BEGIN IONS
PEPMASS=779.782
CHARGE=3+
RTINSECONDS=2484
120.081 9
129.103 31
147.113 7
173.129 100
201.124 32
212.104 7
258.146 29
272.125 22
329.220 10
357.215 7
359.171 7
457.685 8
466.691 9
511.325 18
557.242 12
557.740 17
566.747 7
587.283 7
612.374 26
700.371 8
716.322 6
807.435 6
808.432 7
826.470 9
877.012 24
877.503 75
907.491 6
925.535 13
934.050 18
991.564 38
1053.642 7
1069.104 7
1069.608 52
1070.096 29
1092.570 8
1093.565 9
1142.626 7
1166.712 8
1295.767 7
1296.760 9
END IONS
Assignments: y_1 at 147.113; y_5 at 511.325; y_6 at 612.374; y_8 at 826.470; y_9 at 925.535; y_10 at 1053.642; y_11 at 1166.712; y_12 at 1295.767; y_16(2+) at 877.012; y_20(2+) at 1069.104; b_2 at 201.124; b_3 at 258.146; b_4 at 357.215; y_1-H2O at 129.103; a_2 at 173.129; a_4 at 329.220; internal-PN at 212.104; internal-GVD at 272.125; internal-PNF at 359.171; internal-PNFVE at 587.283; internal-PNFVEL at 700.371; Imm-F at 120.081; y_12 iso1 at 1296.760
Likeliest peptide: SIGVDLPNFVELKVVDTPPGIK
ID confidence: 90%
Monoisotopic mass: 2336.2991 Da; Explained intensity: 56%; Cleavages seen: 12 of 21; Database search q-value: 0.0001

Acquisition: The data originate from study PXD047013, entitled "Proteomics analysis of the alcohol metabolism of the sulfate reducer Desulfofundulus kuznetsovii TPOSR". Origin (species): Desulfofundulus sp. TPOSR. Sample details: strain: TPOSR (DSM 110707); genome: GCF_011393055.1; material: cells; treatment: lactate (20 mM) as electron donor; time: mid-exponential phase. enzyme=trypsin. The instrument in this experiment was Orbitrap Exploris 480; ions were fragmented by HCD.